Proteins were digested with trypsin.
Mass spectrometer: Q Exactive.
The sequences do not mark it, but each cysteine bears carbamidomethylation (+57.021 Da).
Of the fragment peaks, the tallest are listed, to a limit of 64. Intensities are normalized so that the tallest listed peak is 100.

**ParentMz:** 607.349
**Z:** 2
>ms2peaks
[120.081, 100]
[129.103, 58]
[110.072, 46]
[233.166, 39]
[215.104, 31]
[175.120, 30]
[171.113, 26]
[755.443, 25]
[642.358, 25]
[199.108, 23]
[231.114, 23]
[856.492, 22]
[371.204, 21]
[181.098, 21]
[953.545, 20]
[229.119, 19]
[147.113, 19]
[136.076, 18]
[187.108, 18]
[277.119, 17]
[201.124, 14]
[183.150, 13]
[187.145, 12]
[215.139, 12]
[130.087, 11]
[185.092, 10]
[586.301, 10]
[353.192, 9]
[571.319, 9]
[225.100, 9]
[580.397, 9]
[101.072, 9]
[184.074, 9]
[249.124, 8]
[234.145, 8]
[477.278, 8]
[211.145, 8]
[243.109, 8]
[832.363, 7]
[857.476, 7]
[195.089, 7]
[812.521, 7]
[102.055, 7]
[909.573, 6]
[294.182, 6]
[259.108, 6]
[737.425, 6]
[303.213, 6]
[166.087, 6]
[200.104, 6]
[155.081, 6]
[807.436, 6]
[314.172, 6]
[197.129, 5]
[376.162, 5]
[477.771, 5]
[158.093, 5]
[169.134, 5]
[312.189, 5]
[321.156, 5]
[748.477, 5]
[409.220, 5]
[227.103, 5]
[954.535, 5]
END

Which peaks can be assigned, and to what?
[(147.113, "y1 +K"), (234.145, "y2 +S"), (371.204, "y3 +H"), (571.319, "y5 +SL"), (642.358, "y6 +A"), (755.443, "y7 +L"), (856.492, "y8 +T"), (953.545, "y9 +P"), (477.278, "y9++"), (129.103, "y1-H2O"), (130.087, "y1-NH3"), (353.192, "y3-H2O"), (737.425, "y7-H2O"), (233.166, "a2"), (409.220, "internal ASLH"), (110.072, "imm. H"), (120.081, "imm. F")]

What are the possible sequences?
* FLPTLASLHSK - near certain